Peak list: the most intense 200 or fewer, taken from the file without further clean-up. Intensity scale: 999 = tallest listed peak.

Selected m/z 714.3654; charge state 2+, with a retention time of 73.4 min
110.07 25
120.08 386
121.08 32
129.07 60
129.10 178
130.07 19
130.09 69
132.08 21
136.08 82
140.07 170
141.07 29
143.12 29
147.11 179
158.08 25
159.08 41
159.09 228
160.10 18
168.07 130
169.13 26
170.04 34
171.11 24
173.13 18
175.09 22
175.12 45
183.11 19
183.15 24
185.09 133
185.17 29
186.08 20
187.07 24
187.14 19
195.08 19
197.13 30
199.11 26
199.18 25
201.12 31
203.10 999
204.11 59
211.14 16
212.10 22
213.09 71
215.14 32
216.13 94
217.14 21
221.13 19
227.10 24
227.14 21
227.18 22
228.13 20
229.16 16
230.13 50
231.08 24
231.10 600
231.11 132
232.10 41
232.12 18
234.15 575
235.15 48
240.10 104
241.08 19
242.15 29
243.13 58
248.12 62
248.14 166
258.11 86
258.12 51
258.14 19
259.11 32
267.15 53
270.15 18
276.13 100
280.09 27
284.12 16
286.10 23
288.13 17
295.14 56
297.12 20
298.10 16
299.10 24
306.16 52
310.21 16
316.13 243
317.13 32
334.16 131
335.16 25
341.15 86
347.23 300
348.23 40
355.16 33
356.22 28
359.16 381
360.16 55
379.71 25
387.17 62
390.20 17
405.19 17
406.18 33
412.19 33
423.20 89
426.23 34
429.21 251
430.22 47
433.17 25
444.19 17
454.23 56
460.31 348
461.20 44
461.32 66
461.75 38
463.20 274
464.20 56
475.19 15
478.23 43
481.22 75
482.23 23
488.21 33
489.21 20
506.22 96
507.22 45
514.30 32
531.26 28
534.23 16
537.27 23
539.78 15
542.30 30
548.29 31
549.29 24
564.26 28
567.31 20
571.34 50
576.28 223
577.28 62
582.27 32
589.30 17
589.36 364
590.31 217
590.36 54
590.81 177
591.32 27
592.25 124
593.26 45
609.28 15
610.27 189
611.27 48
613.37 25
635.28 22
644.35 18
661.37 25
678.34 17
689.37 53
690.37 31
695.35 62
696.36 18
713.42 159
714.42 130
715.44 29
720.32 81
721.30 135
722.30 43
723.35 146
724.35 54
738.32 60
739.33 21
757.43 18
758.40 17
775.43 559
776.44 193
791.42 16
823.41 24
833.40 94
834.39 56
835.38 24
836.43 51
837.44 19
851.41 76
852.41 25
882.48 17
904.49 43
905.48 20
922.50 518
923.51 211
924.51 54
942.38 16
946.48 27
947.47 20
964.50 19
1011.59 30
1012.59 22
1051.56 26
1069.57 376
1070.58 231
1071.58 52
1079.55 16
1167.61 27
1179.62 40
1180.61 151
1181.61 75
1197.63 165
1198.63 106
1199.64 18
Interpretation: TEQFFWELISK [confident]
Error: +2.1 ppm
Share of listed intensity explained: 73%
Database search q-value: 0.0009
Source protein: Adaptor protein MecA (GQ588_11480, A0A857DL45)
Location: 37-47
Organism: Dehalobacter restrictus
Observed mass: 1426.716 Da
Fragment annotation: y_1+ at 147.11, y_2+ at 234.15, y_3+ at 347.23, y_4+ at 460.31, y_5+ at 589.36, y_6+ at 775.43, y_7+ at 922.50, y_7++ at 461.75, y_8+ at 1069.57, y_9+ at 1197.63, b_2+ at 231.10, b_3+ at 359.16, b_4+ at 506.22, y_1-H2O+ at 129.10, y_1-NH3+ at 130.09, y_2-H2O+ at 216.13, y_5-H2O+ at 571.34, y_6-H2O+ at 757.43, y_6-NH3+ at 758.40, y_6-NH3++ at 379.71, y_7-H2O+ at 904.49, y_7-NH3+ at 905.48, y_8-H2O+ at 1051.56, y_9-H2O+ at 1179.62, y_9-NH3+ at 1180.61, y_9-H2O++ at 590.31, b_2-H2O+ at 213.09, b_3-H2O+ at 341.15, b_4-H2O+ at 488.21, b_5-H2O+ at 635.28, a_2+ at 203.10, a_4+ at 478.23, internal IS-CO at 173.13, internal IS-H2O at 183.11, internal LI-CO at 199.18, internal IS at 201.12, internal EL-CO at 215.14, internal LI at 227.18, internal EQ-H2O at 240.10, internal EL at 243.13, internal QF-CO at 248.14, internal EQ at 258.11, internal FF-CO at 267.15, internal QF at 276.13, internal WE-CO at 288.13, internal FF at 295.14, internal FW-CO at 306.16, internal WE at 316.13, internal FW at 334.16, internal ELI at 356.22, internal QFF at 423.20, internal WEL at 429.21, internal FWE at 463.20, internal FFW at 481.22, internal WELI at 542.30, internal FWEL at 576.28, internal QFFW at 609.28, internal FFWE at 610.27, imm F at 120.08, imm W at 159.09, imm F isotope at 121.08, imm W isotope at 160.10, a_2+ isotope at 204.11, y_2-H2O+ isotope at 217.14, b_2+ isotope at 232.10, y_2+ isotope at 235.15, internal EQ isotope at 259.11, internal WE isotope at 317.13, internal FW isotope at 335.16, y_3+ isotope at 348.23, b_3+ isotope at 360.16, internal WEL isotope at 430.22, y_4+ isotope at 461.32, internal FWE isotope at 464.20, internal FFW isotope at 482.23, b_4+ isotope at 507.22, internal FWEL isotope at 577.28, y_5+ isotope at 590.36, y_9-H2O++ isotope at 590.81, y_9-H2O++ 2nd isotope at 591.32, internal FFWE isotope at 611.27, y_6+ isotope at 776.44, y_7+ isotope at 923.51, y_7+ 2nd isotope at 924.51, y_8+ isotope at 1070.58, y_8+ 2nd isotope at 1071.58, y_9-NH3+ isotope at 1181.61, y_9+ isotope at 1198.63, y_9+ 2nd isotope at 1199.64

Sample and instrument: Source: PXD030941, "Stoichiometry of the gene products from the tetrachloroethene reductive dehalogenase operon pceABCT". Taxon: Dehalobacter restrictus. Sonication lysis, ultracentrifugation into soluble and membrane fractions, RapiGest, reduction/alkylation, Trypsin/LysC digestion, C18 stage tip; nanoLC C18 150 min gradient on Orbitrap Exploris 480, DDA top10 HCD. Digestion of the proteins employed trypsin. Tandem mass spectra were obtained on Orbitrap Exploris 480 by means of HCD fragmentation.